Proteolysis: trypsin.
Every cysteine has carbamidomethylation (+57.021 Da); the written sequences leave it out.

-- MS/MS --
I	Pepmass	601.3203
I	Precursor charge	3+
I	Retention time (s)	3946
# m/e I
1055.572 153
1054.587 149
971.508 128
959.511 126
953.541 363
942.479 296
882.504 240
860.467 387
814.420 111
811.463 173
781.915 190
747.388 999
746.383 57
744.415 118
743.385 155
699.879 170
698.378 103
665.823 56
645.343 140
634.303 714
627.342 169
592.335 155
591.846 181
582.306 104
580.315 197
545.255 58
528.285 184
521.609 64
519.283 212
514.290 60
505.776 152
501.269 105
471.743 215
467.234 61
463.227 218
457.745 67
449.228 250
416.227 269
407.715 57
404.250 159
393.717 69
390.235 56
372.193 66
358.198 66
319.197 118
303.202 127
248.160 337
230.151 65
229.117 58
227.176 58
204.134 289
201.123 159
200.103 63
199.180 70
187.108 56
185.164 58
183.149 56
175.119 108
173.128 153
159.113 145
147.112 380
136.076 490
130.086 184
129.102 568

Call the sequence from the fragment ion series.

The precursor appears at m/z 601.3203 with charge 3+; its neutral mass is 1800.939 Da.

y fragments, read from the C-terminus, starting with one water and one proton (19.018):
y1 147.112: +128.094 = K
y2 204.134: +57.022 = G
y3 303.202: +99.068 = V
y4 404.250: +101.048 = T
y5 519.283: +115.033 = D
y6 634.303: +115.020 = D
y7 747.388: +113.085 = L/I
y8 860.467: +113.079 = L/I
Step from the last y ion to MH+: 941.48 = an unread stretch

b ions, from the N-terminus, starting at a proton (1.007):
b ion 467.234: +466.227 = an unread stretch
b ion 580.315: +113.081 = L/I
b ion 743.385: +163.070 = Y
b ion 814.420: +71.035 = A
b ion 942.479: +128.059 = Q
b ion 1055.572: +113.093 = L/I

These singly charged ions give only part of the sequence: {466.227}LYAQLLDDTVGK. Any L could be I.

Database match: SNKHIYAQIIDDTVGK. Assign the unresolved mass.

SNKH accounts for the 466.227 gap (calc. 466.229).
The peptide's calculated mass is 1800.937 Da.

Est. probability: 0.99
Peak labels: 129.10: y1-H2O, 130.09: y1-NH3, 136.08: Y immonium, 147.11: y1, 173.13: internal TV-CO, 187.11: y2-NH3, 199.18: internal II-CO, 200.10: internal AQ, 201.12: internal TV, 204.13: y2, 227.18: internal II, 229.12: internal ID, 303.20: y3, 372.19: b6++, 404.25: y4, 407.72: b7++, 449.23: b4-H2O, 463.23: b8-NH3++, 467.23: b4, 471.74: b8++, 501.27: y5-H2O, 519.28: y5, 528.29: b9++, 580.32: b5, 634.30: y6, 743.39: b6, 747.39: y7, 814.42: b7, 860.47: y8, 942.48: b8, 971.51: y9-NH3, 1055.57: b9